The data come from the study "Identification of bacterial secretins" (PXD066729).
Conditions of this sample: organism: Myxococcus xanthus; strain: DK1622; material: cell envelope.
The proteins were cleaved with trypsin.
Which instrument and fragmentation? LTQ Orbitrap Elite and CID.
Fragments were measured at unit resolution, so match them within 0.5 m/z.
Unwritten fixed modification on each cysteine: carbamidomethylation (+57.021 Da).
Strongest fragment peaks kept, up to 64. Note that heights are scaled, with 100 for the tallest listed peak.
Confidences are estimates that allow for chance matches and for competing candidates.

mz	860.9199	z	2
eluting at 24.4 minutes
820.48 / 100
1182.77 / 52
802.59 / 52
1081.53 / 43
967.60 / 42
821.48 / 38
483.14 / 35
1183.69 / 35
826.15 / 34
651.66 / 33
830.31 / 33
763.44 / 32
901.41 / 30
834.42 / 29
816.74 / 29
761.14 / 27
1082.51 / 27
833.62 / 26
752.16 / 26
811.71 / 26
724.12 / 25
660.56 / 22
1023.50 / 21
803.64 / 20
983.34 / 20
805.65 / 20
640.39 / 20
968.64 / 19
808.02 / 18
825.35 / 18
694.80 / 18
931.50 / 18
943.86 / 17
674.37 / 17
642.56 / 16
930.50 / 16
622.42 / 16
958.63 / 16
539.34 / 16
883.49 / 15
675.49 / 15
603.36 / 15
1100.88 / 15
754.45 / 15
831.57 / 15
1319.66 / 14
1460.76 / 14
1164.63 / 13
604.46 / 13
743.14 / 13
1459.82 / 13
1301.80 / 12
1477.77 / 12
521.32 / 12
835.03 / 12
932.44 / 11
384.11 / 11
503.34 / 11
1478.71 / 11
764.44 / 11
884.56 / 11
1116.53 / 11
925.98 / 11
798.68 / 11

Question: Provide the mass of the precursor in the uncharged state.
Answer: 1719.825 Da, the result of (m/z minus 1.00728) times 2.

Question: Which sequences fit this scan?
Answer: VTNSHTNFGPYTGTPK
Confidence in the match: secure, 99%

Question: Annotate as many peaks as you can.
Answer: 503.34 (y5) | 521.32 (b5-H2O) | 539.34 (b5) | 622.42 (b6-H2O) | 640.39 (b6) | 660.56 (y12++ or b12++) | 754.45 (b7) | 761.14 (y14++) | 763.44 (y7) | 764.44 (y7 M+1) | 802.59 (y15-H2O++) | 811.71 (y15++) | 820.48 (y8) | 821.48 (y8 M+1) | 883.49 (b8-H2O) | 884.56 (b8-H2O M+1) | 901.41 (b8) | 930.50 (a9) | 958.63 (b9) | 967.60 (y9) | 968.64 (y9 M+1) | 1081.53 (y10) | 1082.51 (y10 M+1) | 1164.63 (y11-H2O) | 1182.77 (y11) | 1183.69 (y11 M+1) | 1319.66 (y12 or b12) | 1460.76 (b14-NH3) | 1477.77 (b14) | 1478.71 (b14 M+1)